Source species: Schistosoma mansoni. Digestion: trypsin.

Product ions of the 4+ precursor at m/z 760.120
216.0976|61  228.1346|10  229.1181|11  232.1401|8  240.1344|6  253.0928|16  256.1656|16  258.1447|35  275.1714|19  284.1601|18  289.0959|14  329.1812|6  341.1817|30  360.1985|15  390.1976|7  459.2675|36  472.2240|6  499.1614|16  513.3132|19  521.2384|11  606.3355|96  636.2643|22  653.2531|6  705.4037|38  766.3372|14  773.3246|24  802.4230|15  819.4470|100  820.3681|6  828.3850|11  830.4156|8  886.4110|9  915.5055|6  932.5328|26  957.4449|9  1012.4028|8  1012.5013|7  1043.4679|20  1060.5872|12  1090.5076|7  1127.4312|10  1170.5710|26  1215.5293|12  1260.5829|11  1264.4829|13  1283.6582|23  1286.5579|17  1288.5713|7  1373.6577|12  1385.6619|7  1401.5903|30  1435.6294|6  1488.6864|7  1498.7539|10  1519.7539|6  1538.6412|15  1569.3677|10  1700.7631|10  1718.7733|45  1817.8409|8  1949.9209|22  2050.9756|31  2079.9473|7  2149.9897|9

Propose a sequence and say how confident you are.
(+42.01)-AGIGMANETHHVIDTEVC(+57.02)QLNVFVQGR (99%)

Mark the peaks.
232.1401 → y2+
360.1985 → y3+
459.2675 → y4+
606.3355 → y5+
705.4037 → y6+
819.4470 → y7+
932.5328 → y8+
1060.5872 → y9+
284.1601 → b3+
341.1817 → b4+
472.2240 → b5+
1260.5829 → b12+
1373.6577 → b13+
1488.6864 → b14+
1718.7733 → b16+
1817.8409 → b17+
802.4230 → y7-NH3+
915.5055 → y8-NH3+
1700.7631 → b16-H2O+
256.1656 → a3+
228.1346 → int. LN
229.1181 → int. ID
289.0959 → int. C(+57.02)Q
Probable co-eluting peptide: SQLEAERDNLASALHDAEEALHDMDQK (4+, m/z 759.85): b2+ 216.0976, y2+ 275.1714, b3+ 329.1812, y3+ 390.1976, y4+ 521.2384, y5+ 636.2643, y6+ 773.3246, y7+ 886.4110, y8+ 957.4449, b9+ 1043.4679, y10+ 1215.5293, b13+ 1385.6619, y12+ 1401.5903, b14+ 1498.7539, b19+ 2079.9473